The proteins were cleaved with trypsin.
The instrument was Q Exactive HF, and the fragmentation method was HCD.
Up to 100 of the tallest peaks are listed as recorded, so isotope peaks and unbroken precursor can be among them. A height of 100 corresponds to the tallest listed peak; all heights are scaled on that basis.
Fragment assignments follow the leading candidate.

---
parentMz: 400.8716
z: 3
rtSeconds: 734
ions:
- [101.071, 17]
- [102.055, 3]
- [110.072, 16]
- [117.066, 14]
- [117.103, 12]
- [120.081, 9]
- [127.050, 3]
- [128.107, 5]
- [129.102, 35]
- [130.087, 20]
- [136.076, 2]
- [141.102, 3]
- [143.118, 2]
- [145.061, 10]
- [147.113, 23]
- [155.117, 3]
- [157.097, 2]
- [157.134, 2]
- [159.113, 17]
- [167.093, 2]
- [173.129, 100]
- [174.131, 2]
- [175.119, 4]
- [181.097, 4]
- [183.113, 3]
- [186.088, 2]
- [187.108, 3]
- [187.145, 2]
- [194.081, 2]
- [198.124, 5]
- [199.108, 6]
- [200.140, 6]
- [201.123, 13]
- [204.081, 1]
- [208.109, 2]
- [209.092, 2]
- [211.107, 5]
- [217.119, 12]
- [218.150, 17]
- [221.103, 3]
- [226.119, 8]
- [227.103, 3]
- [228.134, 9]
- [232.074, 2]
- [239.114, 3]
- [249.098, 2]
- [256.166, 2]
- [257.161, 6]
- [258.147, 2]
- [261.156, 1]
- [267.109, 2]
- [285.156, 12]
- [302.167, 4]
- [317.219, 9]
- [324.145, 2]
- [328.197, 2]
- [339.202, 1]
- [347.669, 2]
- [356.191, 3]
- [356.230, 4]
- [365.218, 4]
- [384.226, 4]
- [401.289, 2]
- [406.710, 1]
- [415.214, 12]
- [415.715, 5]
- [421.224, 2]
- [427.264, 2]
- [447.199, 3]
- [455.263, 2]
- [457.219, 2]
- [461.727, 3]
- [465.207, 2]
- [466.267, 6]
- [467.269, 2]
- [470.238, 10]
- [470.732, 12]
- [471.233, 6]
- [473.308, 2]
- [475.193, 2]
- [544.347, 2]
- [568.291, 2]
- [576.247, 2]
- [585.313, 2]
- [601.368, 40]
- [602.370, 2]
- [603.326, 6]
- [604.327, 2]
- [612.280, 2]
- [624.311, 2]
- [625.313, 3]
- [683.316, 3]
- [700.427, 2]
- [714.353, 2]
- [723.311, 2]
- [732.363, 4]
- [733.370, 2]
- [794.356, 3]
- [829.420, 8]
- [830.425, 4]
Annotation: 147.113 is y1; 218.150 is y2; 365.218 is y3; 183.113 is y3^2+; 466.267 is y4; 603.326 is y5; 302.167 is y5^2+; 732.363 is y6; 829.420 is y7; 415.214 is y7^2+; 145.061 is b2; 129.102 is y1-H2O; 130.087 is y1-NH3; 200.140 is y2-H2O; 201.123 is y2-NH3; 585.313 is y5-H2O; 714.353 is y6-H2O; 470.238 is y8-H2O^2+; 470.732 is y8-NH3^2+; 127.050 is b2-H2O; 226.119 is b3-H2O; 117.066 is a2; 457.219 is internal HTFA; 465.207 is internal PEHT; 612.280 is internal PEHTF; 683.316 is internal PEHTFA; 101.071 is immonium Q; 102.055 is immonium E; 110.072 is immonium H; 120.081 is immonium F; 415.715 is y7^2+ 13C; 467.269 is y4 13C; 471.233 is y8-NH3^2+ 13C; 604.327 is y5 13C; 733.370 is y6 13C; 830.425 is y7 13C
Plausible peptides:
#1 GSVQPEHTFAK, confident, 99%
Calculated mass: 1199.5935 Da
Matched intensity: 45%
Cleavages seen: 8 of 10
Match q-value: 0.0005
Observed mass: 1199.593 Da